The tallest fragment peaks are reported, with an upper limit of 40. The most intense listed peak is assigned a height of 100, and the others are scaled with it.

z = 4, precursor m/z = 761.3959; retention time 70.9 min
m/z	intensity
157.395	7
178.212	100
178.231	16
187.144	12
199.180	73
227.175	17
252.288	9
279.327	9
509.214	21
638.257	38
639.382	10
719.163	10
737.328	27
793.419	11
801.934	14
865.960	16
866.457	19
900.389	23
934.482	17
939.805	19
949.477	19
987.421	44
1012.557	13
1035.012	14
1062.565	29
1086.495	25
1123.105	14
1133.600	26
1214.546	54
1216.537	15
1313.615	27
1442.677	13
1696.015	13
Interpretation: LIPVTHEQGTVLAK[+114.0429]QVGAVSYVEC[+57.0215]SSR (fairly confident)
Mods: a diglycine remnant of ubiquitin on K14 and carbamidomethylation on C24 | Calculated monoisotopic mass: 3041.5604 Da | Matched intensity: 47% | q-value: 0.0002 | Taxon: Homo sapiens | Neutral mass: 3041.554 Da
Peak annotations:
m/z 199.180: a2
m/z 1214.546: y11
m/z 987.421: y8
m/z 638.257: y5
m/z 737.328: y6
m/z 1313.615: y12
m/z 1086.495: y9
m/z 900.389: y7
m/z 509.214: y4
m/z 934.482: y16²⁺
m/z 227.175: b2

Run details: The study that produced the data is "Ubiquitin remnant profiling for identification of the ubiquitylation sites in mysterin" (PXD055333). The sample under study is from Homo sapiens. Conditions of this sample: strain: HEK293T; material: cells; extract: K-ε-GG ubiquitin remnant peptide enrichment. For digestion, trypsin was used. Setup: Orbitrap Fusion Lumos, HCD.